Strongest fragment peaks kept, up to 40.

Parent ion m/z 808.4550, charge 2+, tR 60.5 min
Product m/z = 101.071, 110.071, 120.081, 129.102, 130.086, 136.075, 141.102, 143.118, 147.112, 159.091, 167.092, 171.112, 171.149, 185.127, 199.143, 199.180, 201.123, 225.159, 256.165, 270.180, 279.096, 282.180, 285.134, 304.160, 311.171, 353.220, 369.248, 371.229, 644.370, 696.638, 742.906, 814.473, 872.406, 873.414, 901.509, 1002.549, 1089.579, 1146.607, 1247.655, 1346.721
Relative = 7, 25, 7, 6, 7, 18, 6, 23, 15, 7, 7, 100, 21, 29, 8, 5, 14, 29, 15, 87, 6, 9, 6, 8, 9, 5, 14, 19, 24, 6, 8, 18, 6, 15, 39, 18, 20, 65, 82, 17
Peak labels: y1 at 185.127, y2 at 256.165, y6 at 644.370, y8 at 814.473, y9 at 901.509, y10 at 1002.549, y11 at 1089.579, y12 at 1146.607, y14 at 1346.721, b2 at 171.112, b3 at 270.180, b4 at 369.248, b14 at 1247.655, a2 at 143.118, internal VV-CO at 171.149, internal VV at 199.143, internal VT at 201.123, internal AVVT at 371.229, F immonium at 120.081
Putative peptide: VAVVTGSTSGIGFAIAR(+10), 99%
Modified residues: a heavy SILAC label on R17; Matched intensity: 75%; From protein: Dehydrogenase/reductase SDR family member 2, mitochondrial (DHRS2, Q13268); Species: Homo sapiens

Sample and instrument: Sample: Homo sapiens. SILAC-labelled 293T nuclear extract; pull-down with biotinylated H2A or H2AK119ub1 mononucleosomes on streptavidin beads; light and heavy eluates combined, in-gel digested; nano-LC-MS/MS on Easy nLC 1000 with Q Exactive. Sample conditions: strain: HEK293T; material: nuclear extract pull-down; extract: mononucleosome pull-down, in-gel digest; bait: H2AK119ub1 mononucleosome and unmodified H2A mononucleosome mixed. The sample was digested using trypsin. Tandem mass spectra were obtained on Q Exactive by means of HCD fragmentation.